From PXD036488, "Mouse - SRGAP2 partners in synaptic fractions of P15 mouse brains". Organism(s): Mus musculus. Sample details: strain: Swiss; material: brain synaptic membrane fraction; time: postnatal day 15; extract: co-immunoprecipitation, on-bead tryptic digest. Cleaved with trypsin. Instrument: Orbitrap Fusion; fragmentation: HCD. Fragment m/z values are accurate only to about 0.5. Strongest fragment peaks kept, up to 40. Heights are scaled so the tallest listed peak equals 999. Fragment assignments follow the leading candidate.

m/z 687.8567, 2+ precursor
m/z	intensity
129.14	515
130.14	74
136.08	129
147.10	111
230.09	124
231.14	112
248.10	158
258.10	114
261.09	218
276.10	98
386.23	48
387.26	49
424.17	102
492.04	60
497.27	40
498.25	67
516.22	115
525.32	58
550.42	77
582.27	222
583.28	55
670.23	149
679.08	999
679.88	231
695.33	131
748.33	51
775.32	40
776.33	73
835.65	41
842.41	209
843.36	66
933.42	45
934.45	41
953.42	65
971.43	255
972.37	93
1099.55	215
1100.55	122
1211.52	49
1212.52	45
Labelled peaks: 147.10 [y1], 261.09 [y2], 424.17 [y3], 525.32 [y4], 582.27 [y5], 695.33 [y6], 842.41 [y7], 971.43 [y8], 1099.55 [y9], 550.42 [y9^2], 276.10 [b2], 129.14 [y1-H2O], 953.42 [y8-H2O], 258.10 [b2-H2O], 386.23 [b3-H2O], 387.26 [b3-NH3], 516.22 [b4-NH3], 775.32 [b6-H2O], 776.33 [b6-NH3], 933.42 [b8-H2O], 1211.52 [b10-NH3], 248.10 [a2], 679.08 [precursor-H2O^2], 136.08 [imm Y], 583.28 [y5 isotope], 843.36 [y7 isotope], 972.37 [y8 isotope], 1100.55 [y9 isotope], 1212.52 [b10-NH3 isotope]
Assignment: QFKEFLGTYNK
Confidence: 99%
PTMs: none
Share of listed intensity explained: 82%
Bonds covered: 9 of 10
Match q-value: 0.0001
Measured neutral mass: 1373.699 Da
Stretches of unproven order: Q1-F2